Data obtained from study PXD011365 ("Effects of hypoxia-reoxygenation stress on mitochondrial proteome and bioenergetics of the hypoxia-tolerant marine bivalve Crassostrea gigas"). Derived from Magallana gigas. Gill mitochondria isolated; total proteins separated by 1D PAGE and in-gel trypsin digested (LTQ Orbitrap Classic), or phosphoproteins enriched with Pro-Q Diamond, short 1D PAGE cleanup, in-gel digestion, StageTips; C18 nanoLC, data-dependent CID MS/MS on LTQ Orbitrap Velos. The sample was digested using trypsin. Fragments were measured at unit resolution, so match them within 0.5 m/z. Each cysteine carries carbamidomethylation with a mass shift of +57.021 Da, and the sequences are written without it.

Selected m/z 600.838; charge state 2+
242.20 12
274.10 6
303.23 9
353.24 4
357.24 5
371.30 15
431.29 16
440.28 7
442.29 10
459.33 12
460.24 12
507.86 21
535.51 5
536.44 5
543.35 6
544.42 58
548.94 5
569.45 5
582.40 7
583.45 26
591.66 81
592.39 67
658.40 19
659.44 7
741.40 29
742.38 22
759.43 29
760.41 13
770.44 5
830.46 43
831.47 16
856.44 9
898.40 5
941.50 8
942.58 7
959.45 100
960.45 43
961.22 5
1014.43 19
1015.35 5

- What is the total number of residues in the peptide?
  A total of 10 residues.

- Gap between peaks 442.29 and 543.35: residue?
  The gap comes to 101.06. The residue that fits is threonine (T), residue mass 101.05.

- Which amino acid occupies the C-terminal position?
  Arginine, symbol R.

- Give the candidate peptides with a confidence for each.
  LKEATNLQQR
Posterior probability: 0.99

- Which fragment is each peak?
    959.45 y(8)
  591.66 parent-H2O²⁺
  544.42 y(4)
  830.46 y(7)
  960.45 y(8) M+1
  759.43 y(6)
  741.40 y(6)-H2O
  658.40 y(5)
  431.29 y(3)
  831.47 y(7) M+1
  371.30 b(3)
  760.41 y(6) M+1
  242.20 b(2)
  442.29 b(4)
  303.23 y(2)
  941.50 y(8)-H2O
  659.44 y(5) M+1
  543.35 b(5)
  770.44 b(7)
  898.40 b(8)
  535.51 y(9)-H2O²⁺
  353.24 b(3)-H2O

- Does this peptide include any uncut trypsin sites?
  1, located after K2.

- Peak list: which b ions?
  b2, b3, b4, b5, b7 and b8.

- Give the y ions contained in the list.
  y2, y3, y4, y5, y6, y7 and y8.